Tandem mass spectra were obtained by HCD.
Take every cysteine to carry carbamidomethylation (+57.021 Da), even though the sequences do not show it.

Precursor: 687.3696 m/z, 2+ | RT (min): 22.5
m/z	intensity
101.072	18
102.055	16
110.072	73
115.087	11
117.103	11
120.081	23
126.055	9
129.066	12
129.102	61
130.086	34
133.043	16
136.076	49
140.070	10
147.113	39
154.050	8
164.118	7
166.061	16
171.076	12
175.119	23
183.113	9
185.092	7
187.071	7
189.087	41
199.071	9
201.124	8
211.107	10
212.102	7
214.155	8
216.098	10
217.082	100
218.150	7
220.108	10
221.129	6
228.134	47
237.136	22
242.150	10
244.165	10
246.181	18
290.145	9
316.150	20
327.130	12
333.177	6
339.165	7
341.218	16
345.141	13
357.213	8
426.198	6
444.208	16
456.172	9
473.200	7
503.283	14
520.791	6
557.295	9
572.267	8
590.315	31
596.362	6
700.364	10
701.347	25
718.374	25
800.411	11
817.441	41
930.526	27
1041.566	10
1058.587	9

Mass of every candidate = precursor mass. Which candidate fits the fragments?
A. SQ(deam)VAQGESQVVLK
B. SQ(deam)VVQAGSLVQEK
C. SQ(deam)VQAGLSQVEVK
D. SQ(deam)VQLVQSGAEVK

Final answer: D, SQ(deam)VQLVQSGAEVK.

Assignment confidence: confident
What each peak is: 147.113 = y1, 246.181 = y2, 503.283 = y5, 590.315 = y6, 718.374 = y7, 817.441 = y8, 930.526 = y9, 1058.587 = y10, 217.082 = b2, 316.150 = b3, 444.208 = b4, 557.295 = b5, 129.102 = y1-H2O, 130.086 = y1-NH3, 357.213 = y3-H2O, 700.364 = y7-H2O, 701.347 = y7-NH3, 800.411 = y8-NH3, 1041.566 = y10-NH3, 520.791 = y10-H2O(2+), 199.071 = b2-H2O, 426.198 = b4-H2O, 189.087 = a2, 129.066 = GA internal, 214.155 = QL-CO internal, 216.098 = QS internal, 228.134 = VQ internal, 242.150 = QL internal, 341.218 = VQL internal, 345.141 = SGAE internal, 101.072 = immonium Q, 102.055 = immonium E